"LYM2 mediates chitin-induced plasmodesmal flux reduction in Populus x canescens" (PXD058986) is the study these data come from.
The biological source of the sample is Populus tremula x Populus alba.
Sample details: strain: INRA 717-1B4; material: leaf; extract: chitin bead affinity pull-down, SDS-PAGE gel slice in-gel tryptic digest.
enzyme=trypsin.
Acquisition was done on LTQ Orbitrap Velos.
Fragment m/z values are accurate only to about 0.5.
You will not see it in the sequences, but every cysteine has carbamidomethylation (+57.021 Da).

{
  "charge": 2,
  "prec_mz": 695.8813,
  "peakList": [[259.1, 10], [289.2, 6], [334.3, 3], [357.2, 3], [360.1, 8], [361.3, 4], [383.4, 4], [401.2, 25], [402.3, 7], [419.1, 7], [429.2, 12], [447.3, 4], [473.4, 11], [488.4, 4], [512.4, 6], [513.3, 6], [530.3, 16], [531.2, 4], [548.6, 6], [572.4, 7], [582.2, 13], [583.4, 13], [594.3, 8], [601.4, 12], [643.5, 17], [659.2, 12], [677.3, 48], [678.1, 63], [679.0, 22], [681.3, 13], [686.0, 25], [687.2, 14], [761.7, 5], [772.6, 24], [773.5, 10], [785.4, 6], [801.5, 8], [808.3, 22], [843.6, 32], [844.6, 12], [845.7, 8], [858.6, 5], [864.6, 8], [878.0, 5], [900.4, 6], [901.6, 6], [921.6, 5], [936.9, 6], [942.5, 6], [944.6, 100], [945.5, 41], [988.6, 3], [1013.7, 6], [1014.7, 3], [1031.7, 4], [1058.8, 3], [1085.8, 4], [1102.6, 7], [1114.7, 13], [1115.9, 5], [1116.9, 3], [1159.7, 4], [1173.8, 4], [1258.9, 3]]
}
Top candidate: EFGITAEAVIAAAK
Probability: 99%
Other possibilities: none found
Theoretical neutral mass: 1389.7504 Da; Precursor error: -1.7 ppm; Explained intensity: 46%; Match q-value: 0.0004; Precursor neutral mass: 1389.748 Da; Order not shown by the fragments: E1-F2, A13-K14
Peak assignments:
b2-H2O	259.1
y3	289.2
b3	334.3
b4-H2O	429.2
b4	447.3
y5	473.4
b5-H2O	530.3
b5-H2O isotope	531.2
y6	572.4
b6-H2O	601.4
y7	643.5
y8	772.6
y8 isotope	773.5
b8-H2O	801.5
y9	843.6
y9 isotope	844.6
y10	944.6
y10 isotope	945.5
b10-H2O	1013.7
b10-H2O isotope	1014.7
b10	1031.7
b11	1102.6
y12	1114.7
b12	1173.8